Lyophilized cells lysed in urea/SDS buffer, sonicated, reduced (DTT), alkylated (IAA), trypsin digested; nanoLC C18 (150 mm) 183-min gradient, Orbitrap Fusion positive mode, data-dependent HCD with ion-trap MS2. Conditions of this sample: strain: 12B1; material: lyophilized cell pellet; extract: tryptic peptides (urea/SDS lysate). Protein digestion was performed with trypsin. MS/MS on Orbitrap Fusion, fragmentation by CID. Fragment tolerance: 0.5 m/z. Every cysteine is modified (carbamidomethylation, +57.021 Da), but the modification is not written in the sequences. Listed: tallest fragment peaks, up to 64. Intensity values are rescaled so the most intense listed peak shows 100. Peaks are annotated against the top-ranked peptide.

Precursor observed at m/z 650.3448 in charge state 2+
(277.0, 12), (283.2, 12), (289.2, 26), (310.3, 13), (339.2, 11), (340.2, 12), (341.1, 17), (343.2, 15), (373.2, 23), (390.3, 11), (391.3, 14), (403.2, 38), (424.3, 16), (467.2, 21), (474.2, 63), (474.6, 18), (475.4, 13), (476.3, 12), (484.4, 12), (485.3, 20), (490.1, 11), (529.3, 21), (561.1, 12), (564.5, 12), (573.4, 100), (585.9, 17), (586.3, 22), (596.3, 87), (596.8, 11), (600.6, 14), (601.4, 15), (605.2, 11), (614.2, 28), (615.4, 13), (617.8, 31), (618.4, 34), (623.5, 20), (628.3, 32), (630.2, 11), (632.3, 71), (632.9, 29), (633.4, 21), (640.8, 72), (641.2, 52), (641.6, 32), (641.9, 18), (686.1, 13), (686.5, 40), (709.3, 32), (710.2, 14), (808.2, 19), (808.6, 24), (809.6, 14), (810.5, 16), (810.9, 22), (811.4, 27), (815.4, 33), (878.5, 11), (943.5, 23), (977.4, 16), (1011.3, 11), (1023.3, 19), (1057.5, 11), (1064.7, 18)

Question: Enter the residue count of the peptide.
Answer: 12 residues in total.

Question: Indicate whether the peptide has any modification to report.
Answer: No, none.

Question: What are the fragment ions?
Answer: 289.2 = y3+ | 403.2 = y4+ | 474.2 = y5+ | 573.4 = y6+ | 686.5 = y7+ | 815.4 = y8+ | 943.5 = y9+ | 1057.5 = y10+ | 529.3 = y10++ | 585.9 = y11++ | 485.3 = b4+ | 614.2 = b5+ | 339.2 = b3-H2O+ | 467.2 = b4-H2O+ | 596.3 = b5-H2O+ | 709.3 = b6-H2O+ | 586.3 = a5+ | 641.2 = precursor-H2O++ | 615.4 = b5+ M+1 | 710.2 = b6-H2O+ M+1

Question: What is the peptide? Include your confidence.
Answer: ELNQEIVANAAK (0.99)

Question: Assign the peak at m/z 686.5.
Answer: The peak at m/z 686.5 is assigned to y7+, which represents the last 7 residues (IVANAAK), charge 1+.